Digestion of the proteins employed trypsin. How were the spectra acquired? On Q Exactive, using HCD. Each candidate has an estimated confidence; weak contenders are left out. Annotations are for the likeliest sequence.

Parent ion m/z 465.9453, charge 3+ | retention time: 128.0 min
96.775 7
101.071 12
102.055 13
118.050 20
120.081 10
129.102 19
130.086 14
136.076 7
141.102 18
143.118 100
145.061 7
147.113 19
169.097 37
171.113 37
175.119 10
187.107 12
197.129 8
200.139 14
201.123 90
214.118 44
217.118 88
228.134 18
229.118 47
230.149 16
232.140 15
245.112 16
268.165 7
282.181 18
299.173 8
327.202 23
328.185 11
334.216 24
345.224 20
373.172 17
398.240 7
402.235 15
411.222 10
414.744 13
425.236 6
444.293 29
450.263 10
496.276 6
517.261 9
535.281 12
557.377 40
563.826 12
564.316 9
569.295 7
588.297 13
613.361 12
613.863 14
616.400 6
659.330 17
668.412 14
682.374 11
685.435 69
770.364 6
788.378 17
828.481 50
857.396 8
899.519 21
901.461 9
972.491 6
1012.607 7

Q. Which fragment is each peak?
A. 147.11 = y_1, 616.40 = y_5, 828.48 = y_7, 414.74 = y_7^2+, 899.52 = y_8, 450.26 = y_8^2+, 1012.61 = y_9, 563.83 = y_10^2+, 613.36 = y_11^2+, 171.11 = b_2, 129.10 = y_1-H2O, 130.09 = y_1-NH3, 143.12 = a_2, 282.18 = int LAP, 299.17 = int NLA, 327.20 = int VNL, 398.24 = int VNLA, 569.30 = int PDKDL, 682.37 = int PDKDLL, 613.86 = y_11^2+ 13C

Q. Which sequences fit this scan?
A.
#1 AVVNLAPDKDLLK	near certain

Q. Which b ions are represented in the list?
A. b2.